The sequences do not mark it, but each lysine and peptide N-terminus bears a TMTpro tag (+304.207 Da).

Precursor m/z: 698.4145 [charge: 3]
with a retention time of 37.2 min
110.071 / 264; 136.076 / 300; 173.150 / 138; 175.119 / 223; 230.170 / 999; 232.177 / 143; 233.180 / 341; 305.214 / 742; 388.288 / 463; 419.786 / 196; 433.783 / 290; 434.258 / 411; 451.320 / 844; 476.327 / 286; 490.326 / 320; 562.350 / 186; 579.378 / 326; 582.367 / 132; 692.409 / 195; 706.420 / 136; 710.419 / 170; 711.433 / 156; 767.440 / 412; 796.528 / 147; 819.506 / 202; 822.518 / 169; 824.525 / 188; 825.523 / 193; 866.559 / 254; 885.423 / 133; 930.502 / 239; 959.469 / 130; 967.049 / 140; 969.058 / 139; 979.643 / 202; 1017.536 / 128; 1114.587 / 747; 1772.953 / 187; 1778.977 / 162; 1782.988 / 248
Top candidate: EKLPSYGMQK - 0.99
PTMs: only the fixed ones | Chemical formula: C76[13C]21H160N16[15N]6O25S | Monoisotopic mass: 2092.2172 Da | Precursor mass error: +2.1 ppm | Bond coverage: 9 of 9 | Protein match: ATP-dependent DNA/RNA helicase DHX36 (DHX36, Q9H2U1) | Residues the ladder does not order: none
Fragment matches: y(1) at 451.320, y(2) at 579.378, y(3) at 710.419, y(4) at 767.440, y(5) at 930.502, y(6) at 1017.536, y(7) at 1114.587, b(1) at 434.258, b(2) at 866.559, b(2)(2+) at 433.783, b(3) at 979.643, b(3)(2+) at 490.326, b(5)(2+) at 582.367, b(7)(2+) at 692.409, y(2)-NH3 at 562.350, Y immonium at 136.076, tag ion at 305.214

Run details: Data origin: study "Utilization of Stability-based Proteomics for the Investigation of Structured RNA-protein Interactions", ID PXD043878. Origin (species): Homo sapiens. Experimental condition: strain: LNCaP; material: nuclear lysate. The protein sample was treated with trypsin for digestion. Fragmentation: HCD; instrument: Orbitrap Exploris 480.